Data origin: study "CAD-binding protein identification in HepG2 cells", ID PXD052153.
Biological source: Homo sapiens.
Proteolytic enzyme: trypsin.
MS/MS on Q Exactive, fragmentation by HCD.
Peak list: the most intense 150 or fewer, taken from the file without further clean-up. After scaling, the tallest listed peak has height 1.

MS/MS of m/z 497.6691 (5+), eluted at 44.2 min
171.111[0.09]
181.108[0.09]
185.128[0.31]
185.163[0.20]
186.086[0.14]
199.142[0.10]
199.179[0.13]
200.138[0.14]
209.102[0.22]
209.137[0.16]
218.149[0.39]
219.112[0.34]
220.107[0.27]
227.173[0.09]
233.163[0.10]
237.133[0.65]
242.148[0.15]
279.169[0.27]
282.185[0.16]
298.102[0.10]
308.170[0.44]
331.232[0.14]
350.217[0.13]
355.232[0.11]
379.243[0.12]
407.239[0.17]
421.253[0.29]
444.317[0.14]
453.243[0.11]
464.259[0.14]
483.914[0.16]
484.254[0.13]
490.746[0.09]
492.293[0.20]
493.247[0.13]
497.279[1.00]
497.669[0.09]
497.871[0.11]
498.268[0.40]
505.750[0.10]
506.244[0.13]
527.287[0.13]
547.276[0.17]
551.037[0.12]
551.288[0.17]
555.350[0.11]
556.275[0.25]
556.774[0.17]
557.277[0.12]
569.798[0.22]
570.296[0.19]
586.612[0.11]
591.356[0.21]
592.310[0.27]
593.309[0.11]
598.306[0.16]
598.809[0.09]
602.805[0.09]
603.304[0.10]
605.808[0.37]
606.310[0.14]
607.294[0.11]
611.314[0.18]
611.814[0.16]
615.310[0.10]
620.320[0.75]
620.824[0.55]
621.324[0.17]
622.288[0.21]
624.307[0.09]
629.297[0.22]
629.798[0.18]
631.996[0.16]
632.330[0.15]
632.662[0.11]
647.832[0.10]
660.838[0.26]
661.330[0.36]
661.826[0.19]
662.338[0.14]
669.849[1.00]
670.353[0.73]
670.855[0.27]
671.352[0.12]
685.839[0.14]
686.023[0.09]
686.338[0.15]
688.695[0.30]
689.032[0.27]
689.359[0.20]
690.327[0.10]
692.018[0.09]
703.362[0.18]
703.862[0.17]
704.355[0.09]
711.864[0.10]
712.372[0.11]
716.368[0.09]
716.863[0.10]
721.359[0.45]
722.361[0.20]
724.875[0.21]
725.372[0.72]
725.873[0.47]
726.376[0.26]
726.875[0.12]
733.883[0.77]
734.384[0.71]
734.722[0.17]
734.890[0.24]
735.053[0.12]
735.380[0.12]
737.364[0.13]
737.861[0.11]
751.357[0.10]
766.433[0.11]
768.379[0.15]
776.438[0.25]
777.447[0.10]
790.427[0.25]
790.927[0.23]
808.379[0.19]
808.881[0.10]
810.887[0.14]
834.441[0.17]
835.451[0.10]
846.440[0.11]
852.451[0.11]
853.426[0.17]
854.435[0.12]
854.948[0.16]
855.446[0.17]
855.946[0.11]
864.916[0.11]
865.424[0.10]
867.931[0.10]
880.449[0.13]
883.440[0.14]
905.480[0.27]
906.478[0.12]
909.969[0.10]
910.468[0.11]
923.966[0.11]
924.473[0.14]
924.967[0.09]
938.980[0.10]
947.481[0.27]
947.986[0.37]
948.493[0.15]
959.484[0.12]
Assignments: no assignments
Peptide: none found
Observed mass: 2483.309 Da